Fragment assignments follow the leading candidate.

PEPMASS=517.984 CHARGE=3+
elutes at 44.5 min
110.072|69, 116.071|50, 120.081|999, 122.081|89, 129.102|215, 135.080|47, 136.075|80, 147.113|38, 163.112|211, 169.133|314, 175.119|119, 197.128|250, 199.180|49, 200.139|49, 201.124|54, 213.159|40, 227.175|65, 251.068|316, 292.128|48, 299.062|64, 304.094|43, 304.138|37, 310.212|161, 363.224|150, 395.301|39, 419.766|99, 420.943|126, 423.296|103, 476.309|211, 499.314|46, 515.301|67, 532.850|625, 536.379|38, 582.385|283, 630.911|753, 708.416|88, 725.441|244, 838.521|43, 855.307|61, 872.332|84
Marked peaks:
ion	m/z
y1 +R	175.119
y4 +PSR	515.301
y6 +PL	725.441
y6^2+	363.224
y7 +L	838.521
y7^2+	419.766
y8^2+ +L	476.309
y9^2+ +I	532.850
y10^2+ +V	582.385
y11^2+ +P	630.911
y11^3+	420.943
b3 +SGF	292.128
y6-17	708.416
internal-PV-28	169.133
internal-PV	197.128
internal-IL-28	199.180
internal-VI	213.159
internal-IL	227.175
internal-PVI	310.212
internal-PVIL	423.296
internal-PVILL	536.379
imm(F)	120.081
Leading candidate: SGFPVILLPLPSRR
Probability: 99%
Modified residues: none
Share of listed intensity explained: 75%
Cleavages seen: 8 of 13
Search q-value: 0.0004
Measured neutral mass: 1550.930 Da
Residues whose order the peaks leave open: S1-F3, P9-L10, P11-R13

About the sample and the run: In terms of species, the sample is from Pocillopora acuta. Conditions of this sample: material: whole larvae (pool of 10); time: planula larva. Peptides were generated by digestion with trypsin. Precursors were fragmented using HCD; instrument: Q Exactive HF.